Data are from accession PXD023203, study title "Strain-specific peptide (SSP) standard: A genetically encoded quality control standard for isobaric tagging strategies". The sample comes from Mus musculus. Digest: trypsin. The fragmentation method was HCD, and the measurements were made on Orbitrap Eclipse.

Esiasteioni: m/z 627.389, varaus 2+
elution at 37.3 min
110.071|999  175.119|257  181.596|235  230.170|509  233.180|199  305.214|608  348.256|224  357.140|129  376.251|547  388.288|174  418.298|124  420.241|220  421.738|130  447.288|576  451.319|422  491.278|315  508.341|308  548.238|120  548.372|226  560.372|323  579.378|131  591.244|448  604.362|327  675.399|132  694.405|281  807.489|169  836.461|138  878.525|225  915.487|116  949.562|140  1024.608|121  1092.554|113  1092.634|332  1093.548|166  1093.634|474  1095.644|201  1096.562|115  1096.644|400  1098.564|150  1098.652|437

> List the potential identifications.
[TMTpro]-AALS[Formyl]AGK[TMTpro]
Confidence in the match: very likely

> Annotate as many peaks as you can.
intact tag	305.214
a1+	348.256
b1+	376.251
b2+	447.288
y1+	451.319
y2+	508.341
b3+	560.372
y3+	579.378
b4+	675.399
y4+	694.405
y5+	807.489
y6+	878.525

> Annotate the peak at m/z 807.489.
Identity of m/z 807.489: y5+ - the last 5 residues (LSAGK), charge 1+.

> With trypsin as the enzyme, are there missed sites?
No missed cleavages.